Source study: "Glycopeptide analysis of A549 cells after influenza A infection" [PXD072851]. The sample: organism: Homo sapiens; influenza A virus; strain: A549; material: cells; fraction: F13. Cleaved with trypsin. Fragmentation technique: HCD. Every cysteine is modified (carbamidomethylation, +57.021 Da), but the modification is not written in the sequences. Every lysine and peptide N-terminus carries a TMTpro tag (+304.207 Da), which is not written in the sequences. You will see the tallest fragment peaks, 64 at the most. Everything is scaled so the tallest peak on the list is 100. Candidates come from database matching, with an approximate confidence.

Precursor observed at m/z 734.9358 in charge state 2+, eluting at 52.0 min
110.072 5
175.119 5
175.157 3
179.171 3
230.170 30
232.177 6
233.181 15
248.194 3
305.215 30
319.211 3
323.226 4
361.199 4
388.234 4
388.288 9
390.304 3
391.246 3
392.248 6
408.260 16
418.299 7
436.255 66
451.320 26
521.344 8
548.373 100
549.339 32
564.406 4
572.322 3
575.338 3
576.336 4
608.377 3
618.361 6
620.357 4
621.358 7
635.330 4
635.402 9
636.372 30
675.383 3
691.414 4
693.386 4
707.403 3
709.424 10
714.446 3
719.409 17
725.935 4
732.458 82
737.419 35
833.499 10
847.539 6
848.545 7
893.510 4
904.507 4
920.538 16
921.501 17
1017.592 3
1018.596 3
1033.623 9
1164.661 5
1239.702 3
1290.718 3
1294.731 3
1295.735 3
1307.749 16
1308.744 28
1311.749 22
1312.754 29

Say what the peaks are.
y1+: 451.320
y2+: 548.373
y3+: 635.402
y4+: 732.458
y5+: 833.499
y6+: 920.538
y7+: 1033.623
b1+: 436.255
b2+: 549.339
b3+: 636.372
b4+: 737.419
b6+: 921.501
y4-H2O+: 714.446
b3-H2O+: 618.361
b4-H2O+: 719.409
a1+: 408.260
a2+: 521.344
a3+: 608.377
a4+: 709.424
a6+: 893.510
prec-H2O++: 725.935
cleaved tag: 305.215

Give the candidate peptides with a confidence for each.
  MISTPSPK (prob. 99%)

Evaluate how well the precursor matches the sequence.
The expected m/z is 734.9381, making the error -3.1 ppm.

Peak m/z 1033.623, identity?
It is y7+ at m/z 1033.623: the last 7 residues (ISTPSPK), charge 1+.

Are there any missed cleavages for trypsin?
None were missed.

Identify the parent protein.
Nuclear cap-binding protein subunit 3 (NCBP3, Q53F19, Homo sapiens), residues 410 to 417.